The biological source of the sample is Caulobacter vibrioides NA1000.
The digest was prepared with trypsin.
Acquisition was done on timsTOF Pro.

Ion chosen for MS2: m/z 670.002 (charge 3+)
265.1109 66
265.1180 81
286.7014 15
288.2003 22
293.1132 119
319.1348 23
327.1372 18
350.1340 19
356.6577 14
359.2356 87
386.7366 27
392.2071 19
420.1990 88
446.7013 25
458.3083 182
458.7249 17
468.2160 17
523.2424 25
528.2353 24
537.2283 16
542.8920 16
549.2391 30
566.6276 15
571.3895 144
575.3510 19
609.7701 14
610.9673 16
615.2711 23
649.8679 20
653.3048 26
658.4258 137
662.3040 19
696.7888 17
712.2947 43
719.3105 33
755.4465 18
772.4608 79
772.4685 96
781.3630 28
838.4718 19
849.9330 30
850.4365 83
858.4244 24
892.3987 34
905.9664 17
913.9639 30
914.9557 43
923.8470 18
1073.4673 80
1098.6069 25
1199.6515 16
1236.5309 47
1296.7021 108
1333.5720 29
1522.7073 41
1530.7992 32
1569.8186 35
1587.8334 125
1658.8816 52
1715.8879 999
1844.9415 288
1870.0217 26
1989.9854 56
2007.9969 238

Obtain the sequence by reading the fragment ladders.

Taking the precursor at m/z 670.002 with its charge of 3+, we get a neutral mass of 2006.984 Da.

In the y series, reading runs from the C-terminus and begins at water plus a proton (19.018):
y2 288.2003: +269.1825 = possibly L/I + R (order not shown)
y3 359.2356: +71.0353 = A
y4 458.3083: +99.0727 = V
y5 571.3895: +113.0812 = L/I
y6 658.4258: +87.0363 = S
y7 772.4685: +114.0427 = N
y9 1098.6069: +326.1384 = tentatively Y + Y
y10 1199.6515: +101.0446 = T
y11 1296.7021: +97.0506 = P
y13 1530.7992: +234.0971 = possibly A + Y, or F + S, or H + P (order not shown)
y14 1587.8334: +57.0342 = G
y15 1658.8816: +71.0482 = A
y16 1715.8879: +57.0063 = G
y17 1844.9415: +129.0536 = E
Mass difference, last y ion to MH+: 163.05 = Y

b series from the N-terminal end, starting value H+ (1.007):
b2 293.1132: +292.1059 = possibly E + Y (order not shown)
b3 350.1340: +57.0208 = G
b ion 712.2947: +362.1607 = a gap, not read here
b ion 1073.4673: +361.1726 = a gap, not read here
b ion 1236.5309: +163.0636 = Y

The complement of y 1098.6069 lies 163.08 from b 1073.4673: Y

The steps fix YEGAG{234.0971}PTYYNSLVA{269.1825}, where a mass stands for residues that they leave open. I and L are not distinguished.

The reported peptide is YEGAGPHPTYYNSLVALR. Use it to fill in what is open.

The gap of 234.0971 is PH, calculated 234.112.
The gap of 269.1825 is LR, calculated 269.185.
Total: 2006.985 Da calculated, 2006.984 Da from the precursor.

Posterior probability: 99%
Peak assignments: 288.20 [y2]; 359.24 [y3]; 458.31 [y4]; 571.39 [y5]; 658.43 [y6]; 772.47 [y7]; 386.74 [y7++]; 1098.61 [y9]; 1199.65 [y10]; 1296.70 [y11]; 1530.80 [y13]; 1587.83 [y14]; 1658.88 [y15]; 1715.89 [y16]; 1844.94 [y17]; 293.11 [b2]; 350.13 [b3]; 712.29 [b7]; 356.66 [b7++]; 1073.47 [b10]; 537.23 [b10++]; 1236.53 [b11]; 719.31 [b13++]; 755.45 [y7-NH3]; 1569.82 [y14-H2O]; 849.93 [y16-NH3++]; 913.96 [y17-H2O++]; 892.40 [b9-H2O]; 446.70 [b9-H2O++]; 528.24 [b10-H2O++]; 609.77 [b11-H2O++]; 1333.57 [b12-NH3]; 265.12 [a2]; 2008.00 [parent]